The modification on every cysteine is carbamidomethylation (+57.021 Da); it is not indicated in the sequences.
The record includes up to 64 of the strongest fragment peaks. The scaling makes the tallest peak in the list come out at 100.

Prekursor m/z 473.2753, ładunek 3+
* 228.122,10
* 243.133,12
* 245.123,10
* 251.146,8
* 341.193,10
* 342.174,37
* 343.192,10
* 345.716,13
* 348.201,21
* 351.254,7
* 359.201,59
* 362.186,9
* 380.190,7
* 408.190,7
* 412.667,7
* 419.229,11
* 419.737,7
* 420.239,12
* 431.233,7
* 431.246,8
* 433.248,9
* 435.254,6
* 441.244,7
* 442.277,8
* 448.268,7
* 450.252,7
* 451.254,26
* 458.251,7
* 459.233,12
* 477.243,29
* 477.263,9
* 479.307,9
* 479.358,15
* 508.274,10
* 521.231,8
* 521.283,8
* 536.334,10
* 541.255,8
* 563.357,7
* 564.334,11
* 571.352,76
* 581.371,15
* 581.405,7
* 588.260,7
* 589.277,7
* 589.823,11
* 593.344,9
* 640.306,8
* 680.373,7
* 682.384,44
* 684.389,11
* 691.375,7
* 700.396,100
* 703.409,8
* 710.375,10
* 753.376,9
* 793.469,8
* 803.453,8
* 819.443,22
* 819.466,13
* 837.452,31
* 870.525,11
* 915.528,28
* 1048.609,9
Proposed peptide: KIEPLHELVPSR
Match probability: 90%
Lower-ranked matches: -
PTMs: none; Elemental formula: C64H108N18O18; Precursor mass error: -3.4 ppm; Share of listed intensity explained: 56%; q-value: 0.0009; Observed mass: 1416.804 Da
Fragment matches: IE internal at 243.133 | y2-NH3 at 245.123 | LH internal at 251.146 | y3-H2O at 341.193 | y3-NH3 at 342.174 | PLH internal at 348.201 | y3 at 359.201 | LHE internal at 380.190 | y7^2+ at 419.229 | y4-NH3 at 441.244 | b4-NH3 at 451.254 | EPLH internal at 477.243 | b5-H2O at 563.357 | b5-NH3 at 564.334 | y5 at 571.352 | y6-H2O at 682.384 | y6 at 700.396 | y7-H2O at 819.443 | y7 at 837.452

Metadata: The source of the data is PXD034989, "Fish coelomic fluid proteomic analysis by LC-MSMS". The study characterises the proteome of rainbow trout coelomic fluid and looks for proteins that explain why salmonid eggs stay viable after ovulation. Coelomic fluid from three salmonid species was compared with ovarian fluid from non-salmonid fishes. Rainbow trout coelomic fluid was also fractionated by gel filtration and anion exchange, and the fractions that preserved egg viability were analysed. Protease: trypsin. What were the spectra measured on? timsTOF Pro.